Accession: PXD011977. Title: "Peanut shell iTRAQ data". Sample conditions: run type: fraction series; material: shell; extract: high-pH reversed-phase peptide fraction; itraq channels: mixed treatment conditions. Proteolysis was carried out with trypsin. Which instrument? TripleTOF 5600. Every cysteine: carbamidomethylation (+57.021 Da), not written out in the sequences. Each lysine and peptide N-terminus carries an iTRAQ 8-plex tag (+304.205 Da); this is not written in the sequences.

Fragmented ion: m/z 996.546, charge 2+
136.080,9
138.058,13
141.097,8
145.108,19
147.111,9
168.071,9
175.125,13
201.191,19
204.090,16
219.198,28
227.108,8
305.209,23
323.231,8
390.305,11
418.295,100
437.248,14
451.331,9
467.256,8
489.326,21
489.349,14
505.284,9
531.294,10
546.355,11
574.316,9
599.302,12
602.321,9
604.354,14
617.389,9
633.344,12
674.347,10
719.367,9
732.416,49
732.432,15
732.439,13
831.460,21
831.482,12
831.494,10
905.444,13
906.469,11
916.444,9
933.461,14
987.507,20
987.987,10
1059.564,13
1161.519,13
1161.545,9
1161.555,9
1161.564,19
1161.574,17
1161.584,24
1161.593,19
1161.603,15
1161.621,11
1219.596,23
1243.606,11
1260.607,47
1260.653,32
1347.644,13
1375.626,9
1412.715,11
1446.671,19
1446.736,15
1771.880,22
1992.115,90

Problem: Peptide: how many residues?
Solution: Peptide length = 16 residues.

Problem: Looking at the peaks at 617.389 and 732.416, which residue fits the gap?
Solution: The spacing of 115.027 matches aspartate (D), whose residue mass is 115.027.

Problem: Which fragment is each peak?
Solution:
mz,ion
531.294,y4+
602.321,y5+ +A
933.461,y8+ +PYA
1161.574,y10+ +PM
1260.653,y11+ +V
1446.671,y13+ +AD
418.295,b1+ +I
489.326,b2+ +A
546.355,b3+ +G
617.389,b4+ +A
732.416,b5+ +D
831.482,b6+ +V
1059.564,b8+ +PM
916.444,y8-NH3+
1243.606,y11-NH3+
390.305,a1+
987.507,precursor-H2O++
305.209,whole tag

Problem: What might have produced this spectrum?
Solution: IAGADVPMPYAANLER (prob. 99%)

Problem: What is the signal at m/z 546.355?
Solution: Ion: b3+. m/z: 546.355. Corresponds to the first 3 residues (IAG), charge 1+.